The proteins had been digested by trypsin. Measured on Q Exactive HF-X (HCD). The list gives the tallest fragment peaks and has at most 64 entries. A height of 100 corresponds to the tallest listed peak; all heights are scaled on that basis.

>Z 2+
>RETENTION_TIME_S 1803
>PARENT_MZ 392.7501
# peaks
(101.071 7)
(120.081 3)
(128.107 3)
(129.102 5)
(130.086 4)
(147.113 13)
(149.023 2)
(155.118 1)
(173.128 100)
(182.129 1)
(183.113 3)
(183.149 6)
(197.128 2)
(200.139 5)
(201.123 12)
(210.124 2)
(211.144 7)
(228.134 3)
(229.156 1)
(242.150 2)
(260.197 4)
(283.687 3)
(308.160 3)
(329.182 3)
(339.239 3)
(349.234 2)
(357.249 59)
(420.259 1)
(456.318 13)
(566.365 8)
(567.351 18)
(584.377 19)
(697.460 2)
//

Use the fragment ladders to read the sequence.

For precursor m/z 392.7501 and charge 2+: neutral mass 783.486 Da.

For the y series, read from the C-terminus and start from water plus a proton (19.018):
y1 147.113: +128.095 = K
y2 260.197: +113.084 = L/I
y3 357.249: +97.052 = P
y4 456.318: +99.069 = V
y5 584.377: +128.059 = Q
y6 697.460: +113.083 = L/I
Between the last y ion and the whole peptide (MH+): 87.03 = S

b series, reading in from the N-terminus, initial value a proton (1.007):
b2 201.123: +200.116 = a gap, perhaps L/I + S, or T + V
b3 329.182: +128.059 = Q

Answer: the peptide is SLQVPLK, with calculated mass 783.485 Da. The mass differences alone cannot distinguish L from I.

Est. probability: 99%
Fragment assignments: 173.128 a2+ | 357.249 y3+ | 584.377 y5+ | 567.351 y5-NH3+ | 147.113 y1+ | 456.318 y4+ | 201.123 b2+ | 101.071 Q immonium | 211.144 PL internal | 183.149 PL-CO internal | 129.102 y1-H2O+ | 200.139 QV-CO internal | 260.197 y2+ | 130.086 y1-NH3+ | 329.182 b3+ | 183.113 b2-H2O+ | 228.134 QV internal | 339.239 y3-H2O+ | 197.128 VP internal | 242.150 LQ internal | 697.460 y6+ | 349.234 y6++